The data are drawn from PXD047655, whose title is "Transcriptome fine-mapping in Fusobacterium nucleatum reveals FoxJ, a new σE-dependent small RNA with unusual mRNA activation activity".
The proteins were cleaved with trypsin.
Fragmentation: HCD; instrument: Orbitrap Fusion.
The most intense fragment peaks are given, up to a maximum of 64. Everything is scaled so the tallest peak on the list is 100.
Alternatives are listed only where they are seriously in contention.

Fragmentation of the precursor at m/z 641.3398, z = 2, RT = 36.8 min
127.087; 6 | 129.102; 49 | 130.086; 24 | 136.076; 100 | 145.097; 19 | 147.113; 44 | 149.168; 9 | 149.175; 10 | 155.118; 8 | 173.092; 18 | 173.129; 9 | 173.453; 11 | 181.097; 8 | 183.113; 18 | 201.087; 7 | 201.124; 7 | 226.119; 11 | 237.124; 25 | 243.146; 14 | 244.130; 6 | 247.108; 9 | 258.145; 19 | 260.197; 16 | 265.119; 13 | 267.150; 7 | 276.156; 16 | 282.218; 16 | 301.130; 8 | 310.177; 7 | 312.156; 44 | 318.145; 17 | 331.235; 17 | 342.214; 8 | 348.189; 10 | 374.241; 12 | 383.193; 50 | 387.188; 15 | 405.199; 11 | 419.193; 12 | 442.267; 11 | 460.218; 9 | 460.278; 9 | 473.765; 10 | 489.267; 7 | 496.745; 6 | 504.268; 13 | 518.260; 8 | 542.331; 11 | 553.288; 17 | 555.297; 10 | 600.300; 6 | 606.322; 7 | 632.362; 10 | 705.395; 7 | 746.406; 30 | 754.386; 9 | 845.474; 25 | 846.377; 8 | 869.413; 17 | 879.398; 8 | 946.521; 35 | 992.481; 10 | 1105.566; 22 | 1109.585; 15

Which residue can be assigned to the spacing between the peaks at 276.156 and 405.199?
The spacing comes out at 129.043. That corresponds to glutamate (E), residue mass 129.043.

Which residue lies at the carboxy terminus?
Lysine, written K.

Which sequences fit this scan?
{"ATYTVNKVEEK": 0.99}

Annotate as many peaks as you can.
  129.102 y1-H2O
  130.086 y1-NH3
  136.076 imm Y
  145.097 a2
  147.113 y1
  173.092 b2
  173.129 internal TV-CO
  183.113 internal TV-H2O
  201.124 internal TV
  237.124 internal TY-CO
  243.146 internal NK
  247.108 internal TY-H2O
  258.145 y2-H2O
  265.119 internal TY
  276.156 y2
  318.145 b3-H2O
  342.214 internal VNK
  387.188 y3-H2O
  405.199 y3
  419.193 b4-H2O
  473.765 y8 2+
  504.268 y4
  518.260 b5-H2O
  555.297 y9 2+
  632.362 y5
  746.406 y6
  845.474 y7
  946.521 y8
  1109.585 y9